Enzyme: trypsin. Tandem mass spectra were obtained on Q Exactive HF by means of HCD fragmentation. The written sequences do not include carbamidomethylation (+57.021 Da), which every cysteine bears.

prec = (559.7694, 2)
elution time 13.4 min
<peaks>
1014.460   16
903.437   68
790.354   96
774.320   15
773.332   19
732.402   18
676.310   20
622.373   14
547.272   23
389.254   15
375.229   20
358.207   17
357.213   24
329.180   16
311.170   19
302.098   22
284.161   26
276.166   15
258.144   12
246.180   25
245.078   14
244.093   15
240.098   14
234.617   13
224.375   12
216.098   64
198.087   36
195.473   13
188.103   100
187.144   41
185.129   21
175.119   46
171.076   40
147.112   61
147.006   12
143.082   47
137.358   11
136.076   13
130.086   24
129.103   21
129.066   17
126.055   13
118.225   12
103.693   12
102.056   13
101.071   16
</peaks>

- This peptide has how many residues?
  It has 10 residues.

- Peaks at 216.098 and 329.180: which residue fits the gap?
  The residue mass of leucine or isoleucine (L/I) is 113.084, which matches the gap of 113.082.

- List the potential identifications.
  NTLNEGDEVK
Confidence in the match: confident, 99%

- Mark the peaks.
  y(1): 147.112
y(2): 246.180
y(5): 547.272
y(6): 676.310
y(7): 790.354
y(8): 903.437
b(2): 216.098
b(3): 329.180
y(1)-H2O: 129.103
y(1)-NH3: 130.086
y(3)-H2O: 357.213
y(7)-NH3: 773.332
b(2)-H2O: 198.087
b(3)-H2O: 311.170
a(2): 188.103
int NE: 244.093
int DE: 245.078
int EGD: 302.098
imm. E: 102.056

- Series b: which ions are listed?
  b2 and b3.

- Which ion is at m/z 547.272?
  The ion at m/z 547.272 is y(5), corresponding to the last 5 residues (GDEVK), charge 1+.

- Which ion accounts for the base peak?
  The peak at m/z 188.103 is a(2): the first 2 residues (NT), charge 1+, minus CO.